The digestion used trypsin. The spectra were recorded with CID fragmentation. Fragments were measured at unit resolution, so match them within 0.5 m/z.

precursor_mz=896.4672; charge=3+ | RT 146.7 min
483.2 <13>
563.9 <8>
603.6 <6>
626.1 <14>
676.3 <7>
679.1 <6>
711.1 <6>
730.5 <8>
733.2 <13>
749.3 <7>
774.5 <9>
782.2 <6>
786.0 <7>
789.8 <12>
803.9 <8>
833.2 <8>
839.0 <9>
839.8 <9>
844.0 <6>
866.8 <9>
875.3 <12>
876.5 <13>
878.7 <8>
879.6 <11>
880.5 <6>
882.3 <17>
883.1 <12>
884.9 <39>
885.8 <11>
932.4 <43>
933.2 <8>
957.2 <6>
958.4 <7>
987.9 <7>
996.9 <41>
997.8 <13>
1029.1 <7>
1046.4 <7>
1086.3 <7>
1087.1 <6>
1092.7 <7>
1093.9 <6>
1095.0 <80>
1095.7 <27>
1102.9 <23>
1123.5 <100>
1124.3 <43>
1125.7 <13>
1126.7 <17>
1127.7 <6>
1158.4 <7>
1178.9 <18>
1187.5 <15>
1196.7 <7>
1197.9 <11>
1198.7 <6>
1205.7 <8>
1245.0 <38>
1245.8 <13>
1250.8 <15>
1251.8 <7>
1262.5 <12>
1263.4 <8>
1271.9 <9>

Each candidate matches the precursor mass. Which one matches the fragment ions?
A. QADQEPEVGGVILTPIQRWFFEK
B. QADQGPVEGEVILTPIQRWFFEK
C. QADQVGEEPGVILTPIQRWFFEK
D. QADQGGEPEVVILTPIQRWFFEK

The peptide is QADQGPVEGEVILTPIQRWFFEK (B). Series b and y, matched ions: 9 for A, 14 for B, 9 for C and 10 for D.

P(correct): 99%
What each peak is: b5-NH3 or y11-H2O^3 (483.2); y9^2 (626.1); y11^2 (733.2); y12^2 (789.8); y13^2 (839.0); b17-H2O^2 (879.6); b9 (882.3); b9 iso1 (883.1); y15^2 (932.4); y16^2 (996.9); y18^2 (1095.0); y19^2 (1123.5); y20^2 (1187.5); b12-H2O (1205.7); y21^2 (1245.0); y9 (1250.8); y9 iso1 (1251.8)